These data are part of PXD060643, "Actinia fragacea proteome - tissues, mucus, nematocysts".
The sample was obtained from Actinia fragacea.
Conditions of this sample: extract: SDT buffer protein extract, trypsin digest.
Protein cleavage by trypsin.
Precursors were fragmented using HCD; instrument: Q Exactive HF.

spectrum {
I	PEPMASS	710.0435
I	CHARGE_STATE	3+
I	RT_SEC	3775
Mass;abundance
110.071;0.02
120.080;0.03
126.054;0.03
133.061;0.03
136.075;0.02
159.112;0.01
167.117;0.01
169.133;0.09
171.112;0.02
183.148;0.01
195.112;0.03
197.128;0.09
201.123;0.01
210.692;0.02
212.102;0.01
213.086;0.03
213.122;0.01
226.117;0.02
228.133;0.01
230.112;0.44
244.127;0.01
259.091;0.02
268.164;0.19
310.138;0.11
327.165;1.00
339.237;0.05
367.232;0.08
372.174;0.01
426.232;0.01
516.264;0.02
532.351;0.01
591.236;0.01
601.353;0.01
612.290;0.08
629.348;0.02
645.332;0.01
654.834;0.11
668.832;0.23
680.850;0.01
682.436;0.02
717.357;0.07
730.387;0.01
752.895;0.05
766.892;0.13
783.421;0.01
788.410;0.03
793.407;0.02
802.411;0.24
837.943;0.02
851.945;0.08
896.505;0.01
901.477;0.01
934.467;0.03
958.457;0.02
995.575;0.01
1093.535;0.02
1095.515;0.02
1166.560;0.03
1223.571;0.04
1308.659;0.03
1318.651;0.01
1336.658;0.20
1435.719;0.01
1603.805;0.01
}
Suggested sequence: GSVSDYVLHHAGIPVAVVPPN
Confidence: 99%
Mods: none; Chemical formula: C97H150N26O28; Calculated mass: 2127.1113 Da; Precursor mass error: -1.2 ppm; Bond coverage: 13 of 20; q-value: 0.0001; Precursor neutral mass: 2127.109 Da; Peptide ends: one end was not made by the enzyme; Stretches of unproven order: G1-V3, S4-H9
Annotation: 327.165 = y3+, 230.112 = y2+, 802.411 = b16++, 668.832 = b13++, 1336.658 = b13+, 268.164 = int GIP, 766.892 = b15++, 310.138 = y3-NH3+, 197.128 = int PV, 169.133 = int PV-CO, 612.290 = b12++, 851.945 = b17++, 367.232 = int GIPV, 717.357 = b14++, 1223.571 = b12+, 195.112 = int PP, 133.061 = y1+, 213.086 = y2-NH3+, 1166.560 = b11+, 1308.659 = a13+, 1095.515 = b10+, 226.117 = b3-H2O+, 136.075 = Imm-Y, 958.457 = b9+, 110.071 = Imm-H, 171.112 = int GI, 793.407 = b16-H2O++, 591.236 = b6-H2O+, 426.232 = y4+, 1603.805 = b16+, 901.477 = b18++, 1318.651 = b13-H2O+, 167.117 = int PP-CO, 212.102 = y2-H2O+, 244.127 = b3+